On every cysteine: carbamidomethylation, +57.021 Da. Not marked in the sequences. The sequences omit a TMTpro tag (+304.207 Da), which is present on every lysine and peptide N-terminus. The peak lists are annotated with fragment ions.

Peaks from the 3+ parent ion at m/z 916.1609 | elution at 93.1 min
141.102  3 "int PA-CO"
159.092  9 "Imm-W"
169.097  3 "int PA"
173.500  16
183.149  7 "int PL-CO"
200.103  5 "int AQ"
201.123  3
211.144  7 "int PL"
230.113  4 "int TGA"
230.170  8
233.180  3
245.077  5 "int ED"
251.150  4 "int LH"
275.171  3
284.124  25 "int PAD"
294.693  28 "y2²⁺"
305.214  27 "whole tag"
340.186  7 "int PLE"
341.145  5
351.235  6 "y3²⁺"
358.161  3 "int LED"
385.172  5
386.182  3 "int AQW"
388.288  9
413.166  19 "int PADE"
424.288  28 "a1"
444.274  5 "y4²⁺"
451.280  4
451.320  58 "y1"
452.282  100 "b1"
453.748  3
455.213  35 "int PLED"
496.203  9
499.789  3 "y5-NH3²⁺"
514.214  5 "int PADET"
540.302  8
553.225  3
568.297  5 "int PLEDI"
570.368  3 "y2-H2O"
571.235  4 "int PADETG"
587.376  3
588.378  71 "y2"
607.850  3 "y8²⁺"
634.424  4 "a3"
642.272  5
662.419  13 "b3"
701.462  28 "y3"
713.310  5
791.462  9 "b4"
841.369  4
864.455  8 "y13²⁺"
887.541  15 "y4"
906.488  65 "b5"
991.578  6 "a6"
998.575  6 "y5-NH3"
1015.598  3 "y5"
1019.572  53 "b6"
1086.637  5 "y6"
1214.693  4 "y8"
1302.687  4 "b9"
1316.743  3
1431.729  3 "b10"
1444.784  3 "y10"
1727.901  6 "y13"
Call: FPLEDIPADETGAAQWLHK 0.99
Elemental formula: C114[13C]14H194N26[15N]4O36 | Intensity explained: 88% | From protein: 1-acylglycerol-3-phosphate O-acyltransferase 3 (Predicted), isoform CRA_b (Agpat3, A6JK33) | Protein's organism: Rattus norvegicus | Observed mass: 2745.461 Da

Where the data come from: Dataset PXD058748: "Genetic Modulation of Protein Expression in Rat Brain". Species: Rattus norvegicus. The sample: material: whole brain. The proteins were cleaved with trypsin. The fragmentation method was HCD, and the measurements were made on Orbitrap Fusion.